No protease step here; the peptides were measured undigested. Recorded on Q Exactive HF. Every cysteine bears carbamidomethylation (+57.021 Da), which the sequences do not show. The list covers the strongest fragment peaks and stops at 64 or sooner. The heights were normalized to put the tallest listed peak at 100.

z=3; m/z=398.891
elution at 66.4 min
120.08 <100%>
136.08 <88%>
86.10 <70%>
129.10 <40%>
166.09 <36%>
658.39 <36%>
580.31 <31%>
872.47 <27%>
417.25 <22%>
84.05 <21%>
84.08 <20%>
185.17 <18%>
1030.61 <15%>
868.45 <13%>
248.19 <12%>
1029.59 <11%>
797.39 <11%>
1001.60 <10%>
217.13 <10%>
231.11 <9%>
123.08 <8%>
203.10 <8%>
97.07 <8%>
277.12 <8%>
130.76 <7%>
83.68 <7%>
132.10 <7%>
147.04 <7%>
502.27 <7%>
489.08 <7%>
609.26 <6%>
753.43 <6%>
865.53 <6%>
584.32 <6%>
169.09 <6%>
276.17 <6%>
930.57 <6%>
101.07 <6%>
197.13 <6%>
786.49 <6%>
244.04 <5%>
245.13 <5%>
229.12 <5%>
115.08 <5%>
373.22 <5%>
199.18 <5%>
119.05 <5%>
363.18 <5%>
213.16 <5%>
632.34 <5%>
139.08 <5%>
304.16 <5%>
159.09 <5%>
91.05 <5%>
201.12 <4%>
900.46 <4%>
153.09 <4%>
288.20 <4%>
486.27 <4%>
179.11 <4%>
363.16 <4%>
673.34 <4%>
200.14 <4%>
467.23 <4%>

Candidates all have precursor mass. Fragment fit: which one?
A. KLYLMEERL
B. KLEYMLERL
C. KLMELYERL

KLMELYERL, listed as C. How many b and y ions match? 3 for A, 3 for B and 6 for C.

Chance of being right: 99%
Fragment matches:
* 84.05 = imm(E-H2O)
* 84.08 = imm(K-NH3)
* 86.10 = imm(L/I)
* 132.10 = y1
* 136.08 = imm(Y)
* 288.20 = y2
* 373.22 = b3
* 417.25 = y3
* 502.27 = b4
* 580.31 = y4